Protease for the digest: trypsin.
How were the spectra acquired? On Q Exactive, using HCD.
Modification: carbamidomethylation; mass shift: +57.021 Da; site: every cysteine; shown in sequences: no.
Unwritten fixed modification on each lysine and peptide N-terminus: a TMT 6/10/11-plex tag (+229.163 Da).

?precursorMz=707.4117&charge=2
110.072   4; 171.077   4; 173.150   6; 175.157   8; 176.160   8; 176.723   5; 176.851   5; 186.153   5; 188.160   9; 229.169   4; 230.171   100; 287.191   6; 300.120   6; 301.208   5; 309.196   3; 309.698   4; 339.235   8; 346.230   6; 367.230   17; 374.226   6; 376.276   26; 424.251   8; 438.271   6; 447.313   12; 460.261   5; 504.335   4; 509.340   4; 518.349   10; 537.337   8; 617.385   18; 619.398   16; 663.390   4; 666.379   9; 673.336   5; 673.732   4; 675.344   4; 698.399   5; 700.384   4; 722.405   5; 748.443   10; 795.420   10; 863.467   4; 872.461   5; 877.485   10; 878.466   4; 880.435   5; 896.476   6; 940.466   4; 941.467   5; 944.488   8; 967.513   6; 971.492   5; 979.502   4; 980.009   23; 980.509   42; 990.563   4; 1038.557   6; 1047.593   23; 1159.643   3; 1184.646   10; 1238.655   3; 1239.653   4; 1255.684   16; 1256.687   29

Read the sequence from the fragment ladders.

The precursor ion (m/z 707.4117, charge 2+) has a neutral mass of 1412.809 Da.

In the y series, reading runs from the C-terminus and begins at water plus a proton (19.018):
y1 376.276: +357.258 = K(+229.16)
y2 447.313: +71.037 = A
y3 518.349: +71.036 = A
y4 619.398: +101.049 = T
y5 748.443: +129.045 = E
y6 877.485: +129.042 = E
y7 990.563: +113.078 = L/I
y8 1047.593: +57.030 = G
Interval from the last y ion to the full peptide (MH+): 366.22 = H with the terminal +229.16

b series from the N-terminal end, starting value H+ (1.007):
b1 367.230: +366.223 = H with the terminal +229.16
b2 424.251: +57.021 = G
b3 537.337: +113.086 = L/I
b4 666.379: +129.042 = E
b5 795.420: +129.041 = E
b6 896.476: +101.056 = T
b7 967.513: +71.037 = A
From: last b ion; to: whole peptide (MH+ - H2O); difference: 428.29 = perhaps A + K(+229.16) (order unknown)

The matched peptide is HGLEETAAK, calculated mass 1412.803 Da. Telling L from I takes more than these masses.

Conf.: firm
Fragment annotation: imm H 110.072 | tag ion 230.171 | a1 339.235 | b1 367.230 | y1 376.276 | b2 424.251 | y2 447.313 | a3 509.340 | y3 518.349 | b3 537.337 | y4 619.398 | b4 666.379 | parent-H2O++ 698.399 | y5 748.443 | b5 795.420 | y6 877.485 | b6-H2O 878.466 | b6 896.476 | b7 967.513 | y7 990.563 | y8 1047.593